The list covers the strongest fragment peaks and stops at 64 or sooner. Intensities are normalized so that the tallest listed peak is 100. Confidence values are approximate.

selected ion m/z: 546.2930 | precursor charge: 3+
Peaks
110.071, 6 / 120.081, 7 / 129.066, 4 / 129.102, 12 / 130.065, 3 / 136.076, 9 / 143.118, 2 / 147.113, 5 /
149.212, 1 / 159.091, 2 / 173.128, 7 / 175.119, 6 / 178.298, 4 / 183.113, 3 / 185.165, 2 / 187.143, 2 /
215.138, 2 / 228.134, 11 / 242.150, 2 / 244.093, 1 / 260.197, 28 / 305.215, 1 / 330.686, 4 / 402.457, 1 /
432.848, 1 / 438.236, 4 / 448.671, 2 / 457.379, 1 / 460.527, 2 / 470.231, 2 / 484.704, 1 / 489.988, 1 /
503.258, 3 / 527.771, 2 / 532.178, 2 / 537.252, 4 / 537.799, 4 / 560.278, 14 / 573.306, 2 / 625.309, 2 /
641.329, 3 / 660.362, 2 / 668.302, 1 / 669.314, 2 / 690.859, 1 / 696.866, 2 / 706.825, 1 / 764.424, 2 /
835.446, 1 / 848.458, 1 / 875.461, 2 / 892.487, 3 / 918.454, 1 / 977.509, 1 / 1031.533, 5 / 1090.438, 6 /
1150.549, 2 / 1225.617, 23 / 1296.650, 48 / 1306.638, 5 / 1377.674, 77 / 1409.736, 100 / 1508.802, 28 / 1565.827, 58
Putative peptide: AGVLAH[Carbamidomethyl]LEEERDLK [90%]
Elemental formula: C70H117N21O24
Error: -0.5 ppm
Explained intensity: 76%
Observed mass: 1635.857 Da
Peak identities: immonium H (110.07), b2 (129.07), y1-H2O (129.10), y1 (147.11), b3 (228.13), y2 (260.20), y5++ (330.69), y5 (660.36), y11-NH3++ (696.87), b8 (848.46), y7 (918.45), b9 (977.51), y8 (1031.53), y9 (1225.62), y10 (1296.65), b12 (1377.67), y11 (1409.74), y12 (1508.80), y13 (1565.83)

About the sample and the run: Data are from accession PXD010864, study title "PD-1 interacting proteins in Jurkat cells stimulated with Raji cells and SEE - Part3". organism=Homo sapiens. Sample details: strain: Jurkat T cells with Raji B cells; material: cell lysate; extract: Strep-Tactin affinity purification of PD-1 complexes. Proteolysis was carried out with trypsin. Instrument | Orbitrap Fusion Lumos. Multiply charged fragments may be listed at their singly charged m/z, since the data were charge-deconvoluted.